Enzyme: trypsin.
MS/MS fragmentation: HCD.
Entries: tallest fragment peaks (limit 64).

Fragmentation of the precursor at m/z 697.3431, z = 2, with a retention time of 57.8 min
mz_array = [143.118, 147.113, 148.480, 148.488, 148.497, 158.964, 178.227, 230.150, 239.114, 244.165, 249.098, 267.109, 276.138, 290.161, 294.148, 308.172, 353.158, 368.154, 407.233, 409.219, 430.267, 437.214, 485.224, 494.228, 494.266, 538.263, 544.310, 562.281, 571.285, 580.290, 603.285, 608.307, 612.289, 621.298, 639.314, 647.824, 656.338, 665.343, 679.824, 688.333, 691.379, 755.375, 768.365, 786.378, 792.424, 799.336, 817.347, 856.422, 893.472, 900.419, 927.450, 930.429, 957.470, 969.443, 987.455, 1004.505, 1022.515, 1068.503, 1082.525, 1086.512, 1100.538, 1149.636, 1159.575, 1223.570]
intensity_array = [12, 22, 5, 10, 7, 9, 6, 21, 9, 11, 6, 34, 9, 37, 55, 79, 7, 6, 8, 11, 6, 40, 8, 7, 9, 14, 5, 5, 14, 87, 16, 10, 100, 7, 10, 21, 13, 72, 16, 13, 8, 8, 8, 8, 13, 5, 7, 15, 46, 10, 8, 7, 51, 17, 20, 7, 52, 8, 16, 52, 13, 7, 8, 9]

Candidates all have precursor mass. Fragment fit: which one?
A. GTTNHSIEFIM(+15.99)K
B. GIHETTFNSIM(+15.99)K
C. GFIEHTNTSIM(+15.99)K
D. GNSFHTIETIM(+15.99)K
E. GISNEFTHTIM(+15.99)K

B.

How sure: 0.99
Ions assigned: y1 +K = 147.113, y2 +M(+15.99) = 294.148, y3 +I = 407.233, y4 +S = 494.266, y5 +N = 608.307, y6 +F = 755.375, y7 +T = 856.422, y8 +T = 957.470, y9 +E = 1086.512, y10 +H = 1223.570, y10^2 = 612.289, b3 +GIH = 308.172, b4 +E = 437.214, b5 +T = 538.263, b6 +T = 639.314, b7 +F = 786.378, b8 +N = 900.419, b9 +S = 987.455, b9^2 = 494.228, b10 +I = 1100.538, y2-CH4SO = 230.150, y2-H2O = 276.138, y4-CH4SO = 430.267, y5-CH4SO = 544.310, y6-CH4SO = 691.379, y7-CH4SO = 792.424, y8-CH4SO = 893.472, y9-CH4SO = 1022.515, y9-H2O = 1068.503, y10-CH4SO = 1159.575, y10-CH4SO^2 = 580.290, y10-H2O^2 = 603.285, b3-H2O = 290.161, b6-H2O = 621.298, b7-H2O = 768.365, b9-H2O = 969.443, b9-H2O^2 = 485.224, b10-H2O = 1082.525, a2 = 143.118, a4 = 409.219, prec-CH4SO^2 = 665.343, prec-H2O^2 = 688.333, internal HE-CO = 239.114, internal HE-H2O = 249.098, internal HE = 267.109, internal HET = 368.154